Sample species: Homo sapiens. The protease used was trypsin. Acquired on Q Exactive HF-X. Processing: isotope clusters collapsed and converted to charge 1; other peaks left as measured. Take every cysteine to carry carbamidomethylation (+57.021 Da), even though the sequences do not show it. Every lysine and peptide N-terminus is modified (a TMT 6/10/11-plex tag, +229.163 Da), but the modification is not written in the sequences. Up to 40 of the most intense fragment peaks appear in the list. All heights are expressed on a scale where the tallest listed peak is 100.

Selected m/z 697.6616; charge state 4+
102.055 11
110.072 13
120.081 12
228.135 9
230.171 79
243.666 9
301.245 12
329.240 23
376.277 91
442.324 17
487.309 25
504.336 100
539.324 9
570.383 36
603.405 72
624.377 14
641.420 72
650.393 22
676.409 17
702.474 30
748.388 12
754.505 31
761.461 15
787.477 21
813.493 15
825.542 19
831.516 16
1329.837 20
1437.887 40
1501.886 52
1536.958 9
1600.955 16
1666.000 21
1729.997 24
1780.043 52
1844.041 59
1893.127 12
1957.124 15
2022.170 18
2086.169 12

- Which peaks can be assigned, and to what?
  imm. E	102.06
internal-NI	228.14
intact tag	230.17
a1	301.25
b1	329.24
y1	376.28
b2	442.32
y2-NH3	487.31
y2	504.34
b3	570.38
y3	603.41
b4	641.42
y4	702.47
b5	754.51
b6	825.54
y5	831.52
b8	1329.84
b10-CH4SO	1437.89
b10	1501.89
b11-CH4SO	1536.96
b11	1600.96
b12-CH4SO	1666.00
b12	1730.00
b13-CH4SO	1780.04
b13	1844.04
b14-CH4SO	1893.13
b14	1957.12
b15-CH4SO	2022.17
b15	2086.17

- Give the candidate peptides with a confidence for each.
  VIQALAM[+15.9949]KGDVENIEVVQK, 99%

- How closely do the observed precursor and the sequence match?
  The error is -0.4 ppm relative to the theoretical m/z of 697.6619.